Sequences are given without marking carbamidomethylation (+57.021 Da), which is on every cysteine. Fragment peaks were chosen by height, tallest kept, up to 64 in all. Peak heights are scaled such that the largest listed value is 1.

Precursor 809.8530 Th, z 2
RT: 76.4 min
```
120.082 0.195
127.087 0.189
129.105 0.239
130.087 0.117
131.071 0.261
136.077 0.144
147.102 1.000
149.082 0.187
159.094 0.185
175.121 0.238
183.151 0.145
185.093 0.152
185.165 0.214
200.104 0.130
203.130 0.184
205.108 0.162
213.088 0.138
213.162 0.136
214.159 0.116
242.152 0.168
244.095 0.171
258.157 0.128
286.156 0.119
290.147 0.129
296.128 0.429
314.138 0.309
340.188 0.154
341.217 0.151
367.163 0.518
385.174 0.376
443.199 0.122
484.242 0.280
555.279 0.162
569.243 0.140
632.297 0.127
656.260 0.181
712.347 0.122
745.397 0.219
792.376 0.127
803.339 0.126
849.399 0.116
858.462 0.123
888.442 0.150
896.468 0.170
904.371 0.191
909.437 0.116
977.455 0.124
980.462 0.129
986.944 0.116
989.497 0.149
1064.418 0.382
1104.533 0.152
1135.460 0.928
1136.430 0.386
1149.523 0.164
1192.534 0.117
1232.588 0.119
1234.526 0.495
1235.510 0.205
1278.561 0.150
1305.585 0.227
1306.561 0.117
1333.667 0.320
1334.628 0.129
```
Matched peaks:
  656.260 y_5
  803.339 y_6 +F
  904.371 y_7 +T
  1064.418 y_8 +C
  1135.460 y_9 +A
  1234.526 y_10 +V
  213.088 b_2 +DP
  314.138 b_3 +T
  385.174 b_4 +A
  484.242 b_5 +V
  555.279 b_6 +A
  130.087 y_1-NH3
  296.128 b_3-H2O
  367.163 b_4-H2O
  185.093 a_2
  242.152 internal-AVA
  120.082 immonium F
Assignment: DPTAVACTFSCMMK
Confidence in the match: confident, 99%
Modified residues: only the fixed ones; Elemental formula: C66H107N17O22S4; Monoisotopic mass: 1617.6659 Da; Error: +15.7 ppm; Matched intensity: 38%; Cleavages seen: 8 of 13; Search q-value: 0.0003; Protein: Coatomer subunit gamma-1 (COPG1, Q9Y678); Location: 716-729; Peptide ends: one end was not made by the enzyme

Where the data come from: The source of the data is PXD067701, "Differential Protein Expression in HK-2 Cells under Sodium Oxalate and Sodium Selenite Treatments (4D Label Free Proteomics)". The sample under study is from Homo sapiens. Sample details: strain: HK-2; material: cells. Protease: trypsin. Which instrument and fragmentation? Q Exactive and HCD.